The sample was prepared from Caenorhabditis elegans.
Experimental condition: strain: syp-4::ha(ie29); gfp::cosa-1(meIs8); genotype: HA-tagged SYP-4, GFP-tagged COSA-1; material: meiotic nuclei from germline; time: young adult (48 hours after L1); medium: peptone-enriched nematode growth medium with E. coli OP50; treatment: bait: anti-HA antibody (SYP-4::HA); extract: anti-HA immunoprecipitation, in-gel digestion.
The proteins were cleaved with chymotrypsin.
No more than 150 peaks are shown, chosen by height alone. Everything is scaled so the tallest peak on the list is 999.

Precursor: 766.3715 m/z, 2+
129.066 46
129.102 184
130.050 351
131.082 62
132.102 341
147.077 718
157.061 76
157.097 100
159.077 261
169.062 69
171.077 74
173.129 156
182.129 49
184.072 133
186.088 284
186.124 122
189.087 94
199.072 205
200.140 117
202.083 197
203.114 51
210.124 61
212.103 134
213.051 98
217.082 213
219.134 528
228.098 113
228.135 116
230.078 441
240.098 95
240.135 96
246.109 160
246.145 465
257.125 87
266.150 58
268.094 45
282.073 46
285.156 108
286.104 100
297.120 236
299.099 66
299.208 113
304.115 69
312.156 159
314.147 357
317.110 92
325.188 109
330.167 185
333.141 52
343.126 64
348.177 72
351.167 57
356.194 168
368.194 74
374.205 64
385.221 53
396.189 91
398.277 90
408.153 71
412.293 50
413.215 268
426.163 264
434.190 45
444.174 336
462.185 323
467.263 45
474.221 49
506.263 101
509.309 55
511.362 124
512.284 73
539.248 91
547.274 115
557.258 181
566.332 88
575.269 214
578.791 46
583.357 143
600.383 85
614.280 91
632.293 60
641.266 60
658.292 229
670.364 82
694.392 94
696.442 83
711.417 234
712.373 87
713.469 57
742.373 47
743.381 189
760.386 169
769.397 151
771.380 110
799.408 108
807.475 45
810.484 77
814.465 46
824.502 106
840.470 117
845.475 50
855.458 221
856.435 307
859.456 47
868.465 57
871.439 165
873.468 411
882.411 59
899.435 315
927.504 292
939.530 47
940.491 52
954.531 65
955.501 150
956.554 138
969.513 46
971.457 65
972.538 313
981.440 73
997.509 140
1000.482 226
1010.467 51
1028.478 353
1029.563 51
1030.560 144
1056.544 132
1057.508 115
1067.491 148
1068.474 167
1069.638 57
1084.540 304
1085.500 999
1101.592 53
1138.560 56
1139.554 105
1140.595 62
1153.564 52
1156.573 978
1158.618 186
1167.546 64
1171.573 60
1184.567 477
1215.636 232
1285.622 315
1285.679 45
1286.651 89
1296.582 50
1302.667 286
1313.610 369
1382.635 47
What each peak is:
m/z 132.102: y1
m/z 219.134: y2
m/z 348.177: y3
m/z 1030.560: y9
m/z 1101.592: y10
m/z 1158.618: y11
m/z 1215.636: y12
m/z 1302.667: y13
m/z 230.078: b2
m/z 317.110: b3
m/z 658.292: b7
m/z 771.380: b8
m/z 899.435: b9
m/z 1028.478: b10
m/z 1085.500: b11
m/z 1184.567: b12
m/z 1313.610: b13
m/z 330.167: y3-18
m/z 856.435: y8-18
m/z 1140.595: y11-18
m/z 213.051: b2-17
m/z 299.099: b3-18
m/z 641.266: b7-17
m/z 882.411: b9-17
m/z 1010.467: b10-18
m/z 1067.491: b11-18
m/z 1068.474: b11-17
m/z 1167.546: b12-17
m/z 1296.582: b13-17
m/z 1382.635: b14-18
m/z 202.083: a2
m/z 743.381: a8
m/z 871.439: a9
m/z 1000.482: a10
m/z 1057.508: a11
m/z 1156.573: a12
m/z 1285.622: a13
m/z 186.088: internal GGA
Top hit: NDSGGARIQEGVESL
ID confidence: secure, 99%
Other contenders: none in contention
Mods: none; Formula: C61H102N20O26; Monoisotopic mass: 1530.7274 Da; Share of listed intensity explained: 39%; Bond coverage: 13 of 14; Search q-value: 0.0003; From protein: Propionyl-CoA carboxylase beta chain, mitochondrial (pccb-1, Q20676)